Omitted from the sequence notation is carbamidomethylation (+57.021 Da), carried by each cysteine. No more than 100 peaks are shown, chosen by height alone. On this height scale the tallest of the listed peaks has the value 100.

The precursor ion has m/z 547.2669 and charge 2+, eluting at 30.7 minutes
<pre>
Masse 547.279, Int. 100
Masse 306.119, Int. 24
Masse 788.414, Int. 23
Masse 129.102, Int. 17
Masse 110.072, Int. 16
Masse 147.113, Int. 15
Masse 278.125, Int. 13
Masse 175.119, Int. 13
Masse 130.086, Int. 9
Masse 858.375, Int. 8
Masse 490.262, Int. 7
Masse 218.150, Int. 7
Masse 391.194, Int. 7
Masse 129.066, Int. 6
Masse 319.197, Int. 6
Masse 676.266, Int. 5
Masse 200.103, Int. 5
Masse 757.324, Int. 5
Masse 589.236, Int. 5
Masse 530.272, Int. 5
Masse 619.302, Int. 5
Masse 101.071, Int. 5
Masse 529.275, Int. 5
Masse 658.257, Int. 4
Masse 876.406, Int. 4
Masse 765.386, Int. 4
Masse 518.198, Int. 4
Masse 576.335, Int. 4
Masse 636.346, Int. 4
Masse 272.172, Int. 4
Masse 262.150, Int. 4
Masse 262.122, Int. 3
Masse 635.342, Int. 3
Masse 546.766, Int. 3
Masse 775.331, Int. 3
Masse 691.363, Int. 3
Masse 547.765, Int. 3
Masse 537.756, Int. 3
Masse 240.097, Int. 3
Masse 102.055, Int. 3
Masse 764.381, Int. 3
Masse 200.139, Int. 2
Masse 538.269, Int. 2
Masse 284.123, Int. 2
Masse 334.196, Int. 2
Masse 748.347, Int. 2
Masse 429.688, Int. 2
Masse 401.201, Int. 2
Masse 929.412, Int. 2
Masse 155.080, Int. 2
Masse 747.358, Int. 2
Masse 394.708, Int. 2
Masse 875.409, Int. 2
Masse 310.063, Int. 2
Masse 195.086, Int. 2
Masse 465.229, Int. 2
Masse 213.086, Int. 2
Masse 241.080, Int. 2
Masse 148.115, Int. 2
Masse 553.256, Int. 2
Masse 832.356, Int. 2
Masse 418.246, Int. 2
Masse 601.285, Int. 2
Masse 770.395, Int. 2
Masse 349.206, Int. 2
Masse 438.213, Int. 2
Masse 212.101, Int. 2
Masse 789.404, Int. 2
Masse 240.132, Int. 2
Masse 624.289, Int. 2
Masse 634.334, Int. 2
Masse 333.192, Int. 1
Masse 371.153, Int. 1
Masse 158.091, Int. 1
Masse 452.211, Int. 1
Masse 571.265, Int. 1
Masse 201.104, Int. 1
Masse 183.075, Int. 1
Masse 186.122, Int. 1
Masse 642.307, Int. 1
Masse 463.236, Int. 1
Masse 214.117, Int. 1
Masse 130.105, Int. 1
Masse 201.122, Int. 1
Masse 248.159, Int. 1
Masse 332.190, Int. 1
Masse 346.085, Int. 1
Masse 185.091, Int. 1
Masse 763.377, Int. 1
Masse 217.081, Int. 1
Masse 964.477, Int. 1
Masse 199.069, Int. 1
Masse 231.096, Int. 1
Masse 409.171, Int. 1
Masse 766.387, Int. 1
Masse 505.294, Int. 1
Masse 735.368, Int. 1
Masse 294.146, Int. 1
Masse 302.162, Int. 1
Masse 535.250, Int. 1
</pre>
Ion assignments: {"101.071": "Imm-Q", "110.072": "Imm-H", "129.102": "y1-H2O", "130.086": "y1-NH3", "130.105": "y1-H2O 13C", "147.113": "y1", "148.115": "y1 13C", "185.091": "internal-PD-CO", "195.086": "internal-GH", "200.139": "y2-H2O", "201.122": "y2-NH3", "213.086": "internal-PD", "218.150": "y2", "278.125": "a3", "284.123": "internal-PDA", "306.119": "b3", "319.197": "y3", "371.153": "internal-PDAS", "394.708": "y8^2", "429.688": "b9-H2O^2", "463.236": "y9^2", "505.294": "y5", "518.198": "b5", "576.335": "y6", "589.236": "b6", "658.257": "b7-H2O", "676.266": "b7", "691.363": "y7", "757.324": "b8-H2O", "770.395": "y8-H2O", "775.331": "b8", "788.414": "y8", "858.375": "b9-H2O", "929.412": "b10-H2O", "964.477": "y10-H2O"}
Candidates:
#1 [-17.0265]-QGHPDASVTAK [near certain, 99%]
Modifications: cyclisation to pyroglutamate on the N-terminus; Molecular formula: C46H72N14O17; Mass error: -0.7 ppm; Matched intensity: 44%; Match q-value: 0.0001; Protein's organism: Mus musculus; Neutral mass: 1092.519 Da; Order not shown by the fragments: Q1-G2

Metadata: Material from Mus musculus was analysed. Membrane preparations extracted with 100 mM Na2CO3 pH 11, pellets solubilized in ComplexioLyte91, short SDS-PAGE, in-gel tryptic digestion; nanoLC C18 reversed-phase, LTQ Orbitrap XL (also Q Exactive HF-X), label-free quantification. Recorded for this sample: genotype: wild type; material: skeletal muscle; extract: integral membrane fraction (carbonate-extracted); time: adult. Peptides were generated by digestion with trypsin.